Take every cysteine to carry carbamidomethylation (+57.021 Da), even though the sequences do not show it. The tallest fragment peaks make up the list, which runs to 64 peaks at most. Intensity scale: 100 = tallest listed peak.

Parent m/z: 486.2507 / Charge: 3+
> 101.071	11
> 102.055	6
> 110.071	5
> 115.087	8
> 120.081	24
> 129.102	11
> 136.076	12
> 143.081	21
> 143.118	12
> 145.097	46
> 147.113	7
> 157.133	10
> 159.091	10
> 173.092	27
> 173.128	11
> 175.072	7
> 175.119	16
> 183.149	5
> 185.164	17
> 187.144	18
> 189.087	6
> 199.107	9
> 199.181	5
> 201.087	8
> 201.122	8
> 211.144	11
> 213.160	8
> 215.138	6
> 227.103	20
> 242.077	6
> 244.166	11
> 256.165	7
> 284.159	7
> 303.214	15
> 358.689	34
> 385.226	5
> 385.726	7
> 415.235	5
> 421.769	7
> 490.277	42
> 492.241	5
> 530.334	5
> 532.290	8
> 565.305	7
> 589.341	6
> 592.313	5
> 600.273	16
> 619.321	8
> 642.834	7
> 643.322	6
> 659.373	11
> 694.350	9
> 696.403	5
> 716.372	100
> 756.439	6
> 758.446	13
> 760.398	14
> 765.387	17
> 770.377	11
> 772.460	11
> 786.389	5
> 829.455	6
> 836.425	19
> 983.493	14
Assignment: TATSLFAAEFDKR
P(correct): 0.99
Close rivals: none close
Calculated mass: 1455.7358 Da
Share of listed intensity explained: 26%
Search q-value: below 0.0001
Precursor neutral mass: 1455.730 Da
Marked peaks:
> 101.071	11 [none]
> 102.055	6 [imm E]
> 110.071	5 [none]
> 115.087	8 [none]
> 120.081	24 [imm F]
> 129.102	11 [none]
> 136.076	12 [none]
> 143.081	21 [none]
> 143.118	12 [none]
> 145.097	46 [a2]
> 147.113	7 [none]
> 157.133	10 [none]
> 159.091	10 [none]
> 173.092	27 [b2]
> 173.128	11 [none]
> 175.072	7 [none]
> 175.119	16 [y1]
> 183.149	5 [none]
> 185.164	17 [none]
> 187.144	18 [none]
> 189.087	6 [none]
> 199.107	9 [none]
> 199.181	5 [none]
> 201.087	8 [none]
> 201.122	8 [none]
> 211.144	11 [none]
> 213.160	8 [none]
> 215.138	6 [none]
> 227.103	20 [none]
> 242.077	6 [none]
> 244.166	11 [none]
> 256.165	7 [none]
> 284.159	7 [none]
> 303.214	15 [y2]
> 358.689	34 [none]
> 385.226	5 [none]
> 385.726	7 [none]
> 415.235	5 [none]
> 421.769	7 [none]
> 490.277	42 [none]
> 492.241	5 [none]
> 530.334	5 [none]
> 532.290	8 [none]
> 565.305	7 [y4]
> 589.341	6 [none]
> 592.313	5 [y10(2+)]
> 600.273	16 [none]
> 619.321	8 [none]
> 642.834	7 [y11(2+)]
> 643.322	6 [none]
> 659.373	11 [none]
> 694.350	9 [y5]
> 696.403	5 [none]
> 716.372	100 [none]
> 756.439	6 [none]
> 758.446	13 [none]
> 760.398	14 [none]
> 765.387	17 [y6]
> 770.377	11 [none]
> 772.460	11 [none]
> 786.389	5 [none]
> 829.455	6 [none]
> 836.425	19 [y7]
> 983.493	14 [y8]

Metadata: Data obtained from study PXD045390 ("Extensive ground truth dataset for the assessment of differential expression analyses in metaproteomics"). The proteins underwent trypsin digestion. Spectra from Orbitrap Exploris 480, fragmentation method HCD.